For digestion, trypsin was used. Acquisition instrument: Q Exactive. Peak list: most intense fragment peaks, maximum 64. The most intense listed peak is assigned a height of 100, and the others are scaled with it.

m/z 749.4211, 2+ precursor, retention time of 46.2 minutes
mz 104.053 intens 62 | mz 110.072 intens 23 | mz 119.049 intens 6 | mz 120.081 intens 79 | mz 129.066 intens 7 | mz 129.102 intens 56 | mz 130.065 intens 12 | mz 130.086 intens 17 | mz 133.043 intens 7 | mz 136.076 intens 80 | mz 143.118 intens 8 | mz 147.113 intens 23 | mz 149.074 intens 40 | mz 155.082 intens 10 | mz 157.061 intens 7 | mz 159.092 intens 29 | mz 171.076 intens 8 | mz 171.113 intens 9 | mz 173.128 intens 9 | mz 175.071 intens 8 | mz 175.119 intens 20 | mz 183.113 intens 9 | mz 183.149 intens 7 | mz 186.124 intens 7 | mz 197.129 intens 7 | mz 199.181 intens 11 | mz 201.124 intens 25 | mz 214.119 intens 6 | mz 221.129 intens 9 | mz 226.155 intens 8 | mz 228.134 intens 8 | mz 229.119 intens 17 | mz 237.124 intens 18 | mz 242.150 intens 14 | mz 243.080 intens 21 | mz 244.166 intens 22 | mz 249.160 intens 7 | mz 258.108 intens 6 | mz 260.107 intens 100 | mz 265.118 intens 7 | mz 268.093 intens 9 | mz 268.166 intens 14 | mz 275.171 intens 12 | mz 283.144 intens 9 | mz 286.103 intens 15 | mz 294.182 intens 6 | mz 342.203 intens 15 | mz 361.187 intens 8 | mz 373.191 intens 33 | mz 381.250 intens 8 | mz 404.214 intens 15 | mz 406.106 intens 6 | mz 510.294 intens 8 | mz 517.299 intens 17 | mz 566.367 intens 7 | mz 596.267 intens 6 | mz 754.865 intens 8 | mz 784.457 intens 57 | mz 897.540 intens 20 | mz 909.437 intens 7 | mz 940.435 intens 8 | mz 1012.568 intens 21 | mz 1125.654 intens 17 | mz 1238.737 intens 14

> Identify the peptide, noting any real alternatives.
MQLLDLPGIIEGAK
Match probability: 0.99

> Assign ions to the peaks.
* 260.107 = b2
* 104.053 = immonium M
* 784.457 = y8
* 129.102 = y1-H2O
* 373.191 = b3
* 201.124 = y2-NH3
* 147.113 = y1
* 1012.568 = y10
* 243.080 = b2-NH3
* 897.540 = y9
* 517.299 = y5
* 1125.654 = y11
* 130.086 = y1-NH3
* 342.203 = internal-LLD
* 404.214 = y4
* 1238.737 = y12
* 268.166 = internal-LPG
* 275.171 = y3
* 510.294 = internal-PGIIE
* 381.250 = internal-LPGI
* 258.108 = internal-EGA

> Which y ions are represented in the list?
y1, y3, y4, y5, y8, y9, y10, y11 and y12.

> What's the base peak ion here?
mz=260.107; ion=b2; description=the first 2 residues (MQ), charge 1+

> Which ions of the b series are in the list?
b2 and b3.

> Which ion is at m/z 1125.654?
The peak at m/z 1125.654 belongs to y11, i.e. the last 11 residues (LDLPGIIEGAK), charge 1+.